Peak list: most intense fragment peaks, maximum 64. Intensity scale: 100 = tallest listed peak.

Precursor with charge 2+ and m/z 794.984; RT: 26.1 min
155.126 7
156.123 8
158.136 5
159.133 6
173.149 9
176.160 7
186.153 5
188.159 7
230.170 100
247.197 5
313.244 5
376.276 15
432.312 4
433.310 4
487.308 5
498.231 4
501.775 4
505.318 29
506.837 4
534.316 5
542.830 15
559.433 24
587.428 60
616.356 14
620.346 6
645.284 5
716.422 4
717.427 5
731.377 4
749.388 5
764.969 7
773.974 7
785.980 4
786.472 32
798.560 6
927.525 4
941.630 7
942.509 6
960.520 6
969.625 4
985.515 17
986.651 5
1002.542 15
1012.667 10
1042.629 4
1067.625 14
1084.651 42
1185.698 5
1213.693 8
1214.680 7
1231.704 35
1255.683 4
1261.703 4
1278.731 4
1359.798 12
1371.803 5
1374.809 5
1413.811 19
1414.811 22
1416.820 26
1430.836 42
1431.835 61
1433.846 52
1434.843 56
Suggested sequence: [+229.1629]-K[+229.1629]PREDEK[+229.1629]
P(correct): 99%
Modified residues: a TMT 6/10/11-plex tag on the N-terminus, a TMT 6/10/11-plex tag on K1 and a TMT 6/10/11-plex tag on K7; Molecular formula: C61[13C]12H124N15[15N]3O20; Calculated monoisotopic mass: 1587.9553 Da; Share of listed intensity explained: 45%; Bond coverage: 5 of 6; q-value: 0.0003; Stretches of unproven order: P2-R3
Peak labels: 376.276 y1; 505.318 y2; 620.346 y3; 749.388 y4; 1002.542 y6; 501.775 y6 2+; 587.428 b1; 969.625 b4; 1084.651 b5; 542.830 b5 2+; 1213.693 b6; 487.308 y2-H2O; 731.377 y4-H2O; 985.515 y6-NH3; 1067.625 b5-NH3; 534.316 b5-NH3 2+; 559.433 a1; 941.630 a4; 1185.698 a6; 785.980 parent-H2O 2+; 786.472 parent-NH3 2+; 498.231 internal PRED; 230.170 tag ion

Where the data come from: Source species: Mus musculus. The study asks how loss of the kinases NDR1 and NDR2 in neurons affects brain proteostasis, endocytosis and autophagy. Hippocampi from five neuron-specific Ndr1/2 double knockout mice and five control littermates at postnatal day 20 were TMT 10-plex labelled and analysed for total proteome and phosphoproteome. Only two runs are deposited: one high-pH fraction of the total proteome acquired with two fragmentation methods. Sample conditions: strain: C57BL/6J background; material: hippocampus; time: postnatal day 20; extract: total proteome (phospho-enrichment flow-through), high-pH reversed-phase fraction; tmt mix: 5 control and 5 Ndr1/2 double knockout hippocampi; fraction: high-pH fraction 4. The digesting enzyme was trypsin. Instrument: Orbitrap Eclipse; fragmentation: HCD.